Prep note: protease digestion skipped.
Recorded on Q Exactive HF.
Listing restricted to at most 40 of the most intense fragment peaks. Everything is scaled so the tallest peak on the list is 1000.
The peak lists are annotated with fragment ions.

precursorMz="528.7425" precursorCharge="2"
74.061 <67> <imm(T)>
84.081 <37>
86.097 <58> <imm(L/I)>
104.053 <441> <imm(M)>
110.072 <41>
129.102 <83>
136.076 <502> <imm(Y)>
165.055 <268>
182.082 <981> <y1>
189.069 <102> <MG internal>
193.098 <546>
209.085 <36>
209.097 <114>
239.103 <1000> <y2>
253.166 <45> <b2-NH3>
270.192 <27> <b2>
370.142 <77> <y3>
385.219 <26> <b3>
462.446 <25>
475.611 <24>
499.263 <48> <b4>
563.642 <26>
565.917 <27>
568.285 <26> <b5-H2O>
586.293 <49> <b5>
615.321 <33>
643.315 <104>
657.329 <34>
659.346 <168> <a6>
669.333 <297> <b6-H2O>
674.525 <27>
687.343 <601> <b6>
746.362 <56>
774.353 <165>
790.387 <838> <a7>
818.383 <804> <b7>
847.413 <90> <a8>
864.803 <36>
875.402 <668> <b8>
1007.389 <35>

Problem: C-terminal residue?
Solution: Tyrosine, symbol Y.

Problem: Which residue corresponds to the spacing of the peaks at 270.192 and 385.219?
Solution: The observed gap, 115.027, agrees with the residue mass of aspartate (D), 115.027.

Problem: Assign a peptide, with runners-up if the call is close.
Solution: LRDNSTMGY (firm)